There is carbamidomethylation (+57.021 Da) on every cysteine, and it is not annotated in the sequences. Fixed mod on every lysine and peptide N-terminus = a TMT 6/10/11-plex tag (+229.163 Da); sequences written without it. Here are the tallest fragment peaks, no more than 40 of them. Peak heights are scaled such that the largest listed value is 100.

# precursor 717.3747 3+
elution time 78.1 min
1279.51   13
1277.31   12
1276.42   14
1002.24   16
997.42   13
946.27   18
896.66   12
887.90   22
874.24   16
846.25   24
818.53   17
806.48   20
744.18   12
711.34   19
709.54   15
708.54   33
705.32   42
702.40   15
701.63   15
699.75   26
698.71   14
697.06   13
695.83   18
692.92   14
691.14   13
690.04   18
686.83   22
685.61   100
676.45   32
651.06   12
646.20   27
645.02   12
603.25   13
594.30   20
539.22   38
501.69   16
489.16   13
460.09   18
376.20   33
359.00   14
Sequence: ETPPGYAGLCQAHYK - secure
Chemical formula: C91[13C]8H150N22[15N]2O27S
Precursor mass error: -0.4 ppm
Bond coverage: 8 of 14
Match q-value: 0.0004
Annotation: b1 359.00, y1 376.20, b2 460.09, b8++ 501.69, y2 539.22, y8++ 603.25, y3 676.45, b13++ 806.48, y13++ or a6 846.25, b6 874.24, y14++ 896.66, b8 1002.24, y9 1276.42, y9 13C 1277.31

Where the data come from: Organisms in this study: Homo sapiens and Mus musculus. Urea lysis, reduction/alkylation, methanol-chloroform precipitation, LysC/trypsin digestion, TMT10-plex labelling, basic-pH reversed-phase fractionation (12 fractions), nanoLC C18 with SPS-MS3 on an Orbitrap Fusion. Sample conditions: material: hippocampus; tmt channels: Ubqln2 knockout and wild type littermates mixed; method: TMT10-plex SPS-MS3, Orbitrap Fusion; fraction: 5. Digestion enzyme: trypsin. Peptide fragmentation: CID. The fragment scans are low resolution (about ±0.5 m/z).